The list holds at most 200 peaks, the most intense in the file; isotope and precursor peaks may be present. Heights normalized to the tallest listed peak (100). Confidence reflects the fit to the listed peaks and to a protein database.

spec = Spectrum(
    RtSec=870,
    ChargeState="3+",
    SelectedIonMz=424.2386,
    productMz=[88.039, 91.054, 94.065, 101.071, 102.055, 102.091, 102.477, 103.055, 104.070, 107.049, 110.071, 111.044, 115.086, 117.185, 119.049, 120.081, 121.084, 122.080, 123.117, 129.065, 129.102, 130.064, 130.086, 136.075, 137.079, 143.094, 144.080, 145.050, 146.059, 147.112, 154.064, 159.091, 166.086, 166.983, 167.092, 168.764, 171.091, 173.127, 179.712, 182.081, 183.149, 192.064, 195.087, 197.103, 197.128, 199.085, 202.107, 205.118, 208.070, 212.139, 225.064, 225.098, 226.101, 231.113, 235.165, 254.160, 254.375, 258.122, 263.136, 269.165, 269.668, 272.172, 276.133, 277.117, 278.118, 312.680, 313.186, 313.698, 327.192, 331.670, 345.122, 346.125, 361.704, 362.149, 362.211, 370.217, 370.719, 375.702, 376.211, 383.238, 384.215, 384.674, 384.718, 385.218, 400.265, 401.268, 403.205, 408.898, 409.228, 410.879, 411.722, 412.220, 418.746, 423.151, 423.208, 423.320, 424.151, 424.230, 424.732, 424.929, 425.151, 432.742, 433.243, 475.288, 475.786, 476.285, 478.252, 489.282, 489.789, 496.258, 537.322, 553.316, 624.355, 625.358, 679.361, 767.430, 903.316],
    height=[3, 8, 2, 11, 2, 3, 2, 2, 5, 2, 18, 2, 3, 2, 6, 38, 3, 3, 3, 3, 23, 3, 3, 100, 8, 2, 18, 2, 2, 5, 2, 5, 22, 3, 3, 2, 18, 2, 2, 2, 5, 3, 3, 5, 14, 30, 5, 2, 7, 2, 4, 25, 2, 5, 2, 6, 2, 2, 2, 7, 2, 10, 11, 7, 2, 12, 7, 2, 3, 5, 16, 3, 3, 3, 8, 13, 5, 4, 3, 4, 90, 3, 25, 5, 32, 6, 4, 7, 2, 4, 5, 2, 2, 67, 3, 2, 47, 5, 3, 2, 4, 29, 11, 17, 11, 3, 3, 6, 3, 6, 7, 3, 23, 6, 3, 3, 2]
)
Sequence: RTRPAANPIQF
Confidence in the match: 99%
Modified residues: none; Elemental formula: C56H91N19O15; Intensity explained: 26%; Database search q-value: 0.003; Protein match: Ribonucleoside-diphosphate reductase large subunit (RRM1, P23921); Position in protein: 740-750
Peak identities: 166.086 y1, 327.192 b6(2+), 767.430 b7, 384.215 b7(2+), 432.742 b8(2+), 489.282 b9(2+), 553.316 b10(2+), 276.133 y2-18, 277.117 y2-17, 375.702 b7-17(2+), 101.071 imm Q, 120.081 imm F, 121.084 imm F 13C, 278.118 y2-17 13C, 384.718 b7(2+) 13C, 385.218 b7(2+) 13C2, 433.243 b8(2+) 13C

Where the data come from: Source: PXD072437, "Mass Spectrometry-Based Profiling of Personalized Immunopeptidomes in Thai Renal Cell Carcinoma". Sample source (organism): Homo sapiens. Recorded for this sample: material: kidney tumour tissue; clinical group: renal cell carcinoma; extract: HLA class I immunopeptides (W6/32 immunoprecipitation); fraction: 2. Protease treatment was omitted before the peptides were measured. The spectra were recorded on Q Exactive HF.